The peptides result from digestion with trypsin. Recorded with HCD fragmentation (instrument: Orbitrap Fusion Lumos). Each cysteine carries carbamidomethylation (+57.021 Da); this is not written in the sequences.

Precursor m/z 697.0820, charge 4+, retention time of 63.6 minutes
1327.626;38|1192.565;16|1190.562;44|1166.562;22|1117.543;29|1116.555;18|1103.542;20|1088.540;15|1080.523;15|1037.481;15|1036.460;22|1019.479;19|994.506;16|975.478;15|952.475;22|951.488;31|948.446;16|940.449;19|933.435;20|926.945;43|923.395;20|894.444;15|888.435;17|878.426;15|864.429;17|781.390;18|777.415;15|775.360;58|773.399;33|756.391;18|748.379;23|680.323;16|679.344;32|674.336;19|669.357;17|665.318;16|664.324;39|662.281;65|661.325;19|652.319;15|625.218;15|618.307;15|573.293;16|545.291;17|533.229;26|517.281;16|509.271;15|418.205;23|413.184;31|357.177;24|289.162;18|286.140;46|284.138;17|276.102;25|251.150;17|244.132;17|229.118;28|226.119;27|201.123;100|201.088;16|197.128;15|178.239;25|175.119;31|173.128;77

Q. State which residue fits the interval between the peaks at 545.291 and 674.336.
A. The observed gap, 129.045, agrees with the residue mass of glutamate (E), 129.043.

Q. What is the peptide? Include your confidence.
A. SIDKTEVCPWEIHSQSLLEDENR
Posterior probability: 99%
Also possible: none in contention

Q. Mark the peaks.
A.
mz,ion
173.128,a2+
175.119,y1+
201.123,b2+
229.118,internal-ID
251.150,internal-IH
284.138,internal-PW
289.162,y2+
413.184,internal-PWE
418.205,y3+
533.229,y4+
545.291,b5+
618.307,y15+++
662.281,y5+
664.324,y11++
674.336,b6+
756.391,b7-NH3+
773.399,b7+
775.360,y6+
878.426,y14++
888.435,y7+
926.945,y15++
933.435,b8+
940.449,b16-H2O++
975.478,y8+
1103.542,y9+
1190.562,y10+
1327.626,y11+

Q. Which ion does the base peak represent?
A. Peak at m/z 201.123, assigned b2+: the first 2 residues (SI), charge 1+.

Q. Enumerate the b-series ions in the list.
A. b2, b5, b6, b7 and b8.